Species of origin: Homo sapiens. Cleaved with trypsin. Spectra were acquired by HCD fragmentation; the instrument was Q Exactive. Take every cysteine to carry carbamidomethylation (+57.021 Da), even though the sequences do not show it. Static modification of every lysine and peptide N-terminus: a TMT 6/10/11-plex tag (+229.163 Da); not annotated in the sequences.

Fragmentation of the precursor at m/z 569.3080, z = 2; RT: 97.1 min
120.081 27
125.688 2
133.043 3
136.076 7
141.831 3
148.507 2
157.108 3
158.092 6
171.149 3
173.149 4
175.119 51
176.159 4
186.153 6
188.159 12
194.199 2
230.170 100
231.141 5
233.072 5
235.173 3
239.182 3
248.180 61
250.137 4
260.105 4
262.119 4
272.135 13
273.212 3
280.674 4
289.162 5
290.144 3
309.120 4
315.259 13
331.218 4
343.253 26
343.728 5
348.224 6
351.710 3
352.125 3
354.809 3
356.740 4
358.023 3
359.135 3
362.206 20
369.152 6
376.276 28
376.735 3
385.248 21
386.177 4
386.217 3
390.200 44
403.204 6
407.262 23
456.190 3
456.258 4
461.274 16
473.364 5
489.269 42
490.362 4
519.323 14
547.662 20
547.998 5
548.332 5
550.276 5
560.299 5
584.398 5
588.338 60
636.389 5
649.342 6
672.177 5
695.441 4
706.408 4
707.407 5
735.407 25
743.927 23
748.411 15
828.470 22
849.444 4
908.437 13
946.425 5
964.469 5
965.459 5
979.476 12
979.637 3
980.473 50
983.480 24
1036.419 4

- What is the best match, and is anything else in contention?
  CVVFNNR
ID confidence: confident, 99%
Also possible: none close

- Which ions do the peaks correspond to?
  230.170: intact tag, 588.338: b3, 175.119: y1, 390.200: b1, 489.269: b2, 120.081: imm(F), 735.407: b4, 362.206: a1, 461.274: a2, 748.411: y6, 272.135: y2-17, 649.342: y5, 158.092: y1-17, 403.204: y3, 550.276: y4, 289.162: y2, 707.407: a4, 560.299: prec-18^2+, 386.177: y3-17, 849.444: b5, 157.108: y1-18, 133.043: imm(C(cam))